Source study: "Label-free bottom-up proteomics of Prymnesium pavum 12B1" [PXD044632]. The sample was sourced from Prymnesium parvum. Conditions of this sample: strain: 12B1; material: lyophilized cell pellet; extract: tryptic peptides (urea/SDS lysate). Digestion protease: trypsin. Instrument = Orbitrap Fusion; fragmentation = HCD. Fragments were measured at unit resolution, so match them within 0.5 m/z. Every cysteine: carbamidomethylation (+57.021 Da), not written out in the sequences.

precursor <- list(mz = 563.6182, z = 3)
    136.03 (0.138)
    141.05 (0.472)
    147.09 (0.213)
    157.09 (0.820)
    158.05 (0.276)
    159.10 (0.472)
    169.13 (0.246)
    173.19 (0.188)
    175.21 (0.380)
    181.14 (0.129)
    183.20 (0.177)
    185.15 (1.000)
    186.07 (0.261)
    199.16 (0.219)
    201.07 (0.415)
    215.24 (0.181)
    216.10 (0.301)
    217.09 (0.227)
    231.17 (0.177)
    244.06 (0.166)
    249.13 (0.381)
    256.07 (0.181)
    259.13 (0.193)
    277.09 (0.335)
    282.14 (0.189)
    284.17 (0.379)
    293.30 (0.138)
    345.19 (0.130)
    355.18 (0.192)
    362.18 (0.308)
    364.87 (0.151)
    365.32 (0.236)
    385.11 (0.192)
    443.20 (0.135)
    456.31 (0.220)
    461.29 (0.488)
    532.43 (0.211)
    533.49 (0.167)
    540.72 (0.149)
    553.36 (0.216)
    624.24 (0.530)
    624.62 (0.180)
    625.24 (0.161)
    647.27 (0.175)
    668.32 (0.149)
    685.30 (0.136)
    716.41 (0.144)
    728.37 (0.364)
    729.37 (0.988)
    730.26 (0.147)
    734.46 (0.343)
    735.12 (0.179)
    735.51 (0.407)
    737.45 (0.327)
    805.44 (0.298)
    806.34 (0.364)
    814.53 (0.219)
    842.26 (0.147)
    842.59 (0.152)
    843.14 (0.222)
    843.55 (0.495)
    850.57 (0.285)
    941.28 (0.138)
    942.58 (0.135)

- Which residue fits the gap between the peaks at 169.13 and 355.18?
  The separation is 186.05, consistent with tryptophan (W) at residue mass 186.08.

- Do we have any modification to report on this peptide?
  No, none.

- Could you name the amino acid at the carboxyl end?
  Lysine [K].

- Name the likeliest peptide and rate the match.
  APWTVEEAASDAVSKK 99%

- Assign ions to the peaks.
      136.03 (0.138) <unknown>
    141.05 (0.472) <a2>
    147.09 (0.213) <y1>
    157.09 (0.820) <unknown>
    158.05 (0.276) <unknown>
    159.10 (0.472) <imm. W>
    169.13 (0.246) <b2>
    173.19 (0.188) <unknown>
    175.21 (0.380) <unknown>
    181.14 (0.129) <unknown>
    183.20 (0.177) <unknown>
    185.15 (1.000) <unknown>
    186.07 (0.261) <unknown>
    199.16 (0.219) <unknown>
    201.07 (0.415) <unknown>
    215.24 (0.181) <unknown>
    216.10 (0.301) <unknown>
    217.09 (0.227) <unknown>
    231.17 (0.177) <y4++>
    244.06 (0.166) <unknown>
    249.13 (0.381) <unknown>
    256.07 (0.181) <unknown>
    259.13 (0.193) <unknown>
    277.09 (0.335) <unknown>
    282.14 (0.189) <unknown>
    284.17 (0.379) <unknown>
    293.30 (0.138) <unknown>
    345.19 (0.130) <y3-NH3>
    355.18 (0.192) <b3>
    362.18 (0.308) <y3>
    364.87 (0.151) <unknown>
    365.32 (0.236) <unknown>
    385.11 (0.192) <unknown>
    443.20 (0.135) <b8++ or y4-H2O>
    456.31 (0.220) <b4>
    461.29 (0.488) <y4>
    532.43 (0.211) <y5>
    533.49 (0.167) <unknown>
    540.72 (0.149) <unknown>
    553.36 (0.216) <unknown>
    624.24 (0.530) <unknown>
    624.62 (0.180) <unknown>
    625.24 (0.161) <unknown>
    647.27 (0.175) <y6>
    668.32 (0.149) <y13++>
    685.30 (0.136) <unknown>
    716.41 (0.144) <y7-H2O>
    728.37 (0.364) <unknown>
    729.37 (0.988) <unknown>
    730.26 (0.147) <unknown>
    734.46 (0.343) <y7>
    735.12 (0.179) <unknown>
    735.51 (0.407) <unknown>
    737.45 (0.327) <unknown>
    805.44 (0.298) <y8>
    806.34 (0.364) <unknown>
    814.53 (0.219) <unknown>
    842.26 (0.147) <unknown>
    842.59 (0.152) <unknown>
    843.14 (0.222) <unknown>
    843.55 (0.495) <unknown>
    850.57 (0.285) <unknown>
    941.28 (0.138) <unknown>
    942.58 (0.135) <unknown>

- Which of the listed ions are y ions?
  y1, y3, y4, y5, y6, y7, y8 and y13.

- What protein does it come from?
  FKBP3 basic tilted helix bundle domain-containing protein (AB1Y20_006610, A0AB34J193), residues 27 to 42.